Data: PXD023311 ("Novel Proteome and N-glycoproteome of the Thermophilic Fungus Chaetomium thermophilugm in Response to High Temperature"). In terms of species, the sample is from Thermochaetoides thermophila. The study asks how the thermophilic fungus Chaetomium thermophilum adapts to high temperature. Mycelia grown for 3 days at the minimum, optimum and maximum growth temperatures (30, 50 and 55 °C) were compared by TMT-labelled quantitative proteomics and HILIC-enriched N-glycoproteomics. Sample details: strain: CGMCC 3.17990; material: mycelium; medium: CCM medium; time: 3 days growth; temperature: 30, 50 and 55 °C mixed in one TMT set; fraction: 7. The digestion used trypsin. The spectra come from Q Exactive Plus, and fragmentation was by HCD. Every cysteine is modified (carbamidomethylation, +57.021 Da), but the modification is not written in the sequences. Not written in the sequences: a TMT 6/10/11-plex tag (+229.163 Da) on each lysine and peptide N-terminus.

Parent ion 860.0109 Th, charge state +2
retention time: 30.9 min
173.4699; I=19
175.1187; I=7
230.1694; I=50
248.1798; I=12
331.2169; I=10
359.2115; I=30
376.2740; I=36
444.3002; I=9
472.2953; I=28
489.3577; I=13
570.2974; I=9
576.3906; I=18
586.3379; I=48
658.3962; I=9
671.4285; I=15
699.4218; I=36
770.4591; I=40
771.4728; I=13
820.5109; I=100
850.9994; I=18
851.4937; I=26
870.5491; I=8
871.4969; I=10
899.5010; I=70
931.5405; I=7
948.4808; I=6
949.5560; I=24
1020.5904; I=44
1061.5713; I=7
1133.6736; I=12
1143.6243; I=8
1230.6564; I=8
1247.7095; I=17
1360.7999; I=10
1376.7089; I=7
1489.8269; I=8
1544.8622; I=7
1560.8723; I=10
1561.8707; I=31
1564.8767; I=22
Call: ELNIAEPFSLK, 90%
Formula: C74[13C]8H133N15[15N]2O22; Monoisotopic mass: 1718.0020 Da; Bonds covered: 9 of 10; Observed mass: 1718.007 Da; Order not fixed by the main ion series: P7-F8
Peaks accounted for:
- 230.1694: tag ion
- 331.2169: a1+
- 359.2115: b1+
- 376.2740: y1+
- 444.3002: a2+
- 472.2953: b2+
- 489.3577: y2+
- 576.3906: y3+
- 586.3379: b3+
- 671.4285: a4+
- 699.4218: b4+
- 770.4591: b5+
- 820.5109: y5+
- 850.9994: prec-H2O++
- 851.4937: prec-NH3++
- 899.5010: b6+
- 931.5405: y6-H2O+
- 949.5560: y6+
- 1020.5904: y7+
- 1133.6736: y8+
- 1143.6243: b8+
- 1230.6564: b9+
- 1247.7095: y9+
- 1360.7999: y10+
Looks chimeric with: LESVIVAQEQAFR/2 at m/z 859.98, with y1+ 175.1187, b4+ 658.3962, b6+ 870.5491, y8+ 948.4808, y9+ 1061.5713, y12+ 1376.7089